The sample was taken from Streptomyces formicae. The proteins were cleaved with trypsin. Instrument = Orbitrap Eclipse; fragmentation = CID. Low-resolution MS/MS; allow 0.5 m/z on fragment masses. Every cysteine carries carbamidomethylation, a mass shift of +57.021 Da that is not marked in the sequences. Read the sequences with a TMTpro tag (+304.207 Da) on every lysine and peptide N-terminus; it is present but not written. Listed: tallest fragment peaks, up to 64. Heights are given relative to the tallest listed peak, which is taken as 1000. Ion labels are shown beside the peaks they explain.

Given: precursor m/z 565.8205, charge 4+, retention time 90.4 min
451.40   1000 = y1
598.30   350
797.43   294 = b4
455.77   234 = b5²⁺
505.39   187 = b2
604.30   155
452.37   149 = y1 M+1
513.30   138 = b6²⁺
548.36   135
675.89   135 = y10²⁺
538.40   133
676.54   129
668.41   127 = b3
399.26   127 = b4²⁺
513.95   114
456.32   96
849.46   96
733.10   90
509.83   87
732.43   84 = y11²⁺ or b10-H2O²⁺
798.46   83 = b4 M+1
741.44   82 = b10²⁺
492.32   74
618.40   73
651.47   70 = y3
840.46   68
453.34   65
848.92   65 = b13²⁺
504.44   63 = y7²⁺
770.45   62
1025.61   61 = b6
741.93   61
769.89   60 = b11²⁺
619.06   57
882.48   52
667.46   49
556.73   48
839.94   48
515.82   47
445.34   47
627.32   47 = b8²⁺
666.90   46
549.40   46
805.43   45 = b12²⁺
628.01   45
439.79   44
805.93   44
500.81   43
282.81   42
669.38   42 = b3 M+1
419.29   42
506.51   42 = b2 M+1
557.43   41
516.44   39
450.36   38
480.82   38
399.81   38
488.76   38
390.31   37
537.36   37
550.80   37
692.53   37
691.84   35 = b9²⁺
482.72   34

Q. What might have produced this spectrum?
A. TVYELDVEEVGASLK (0.99)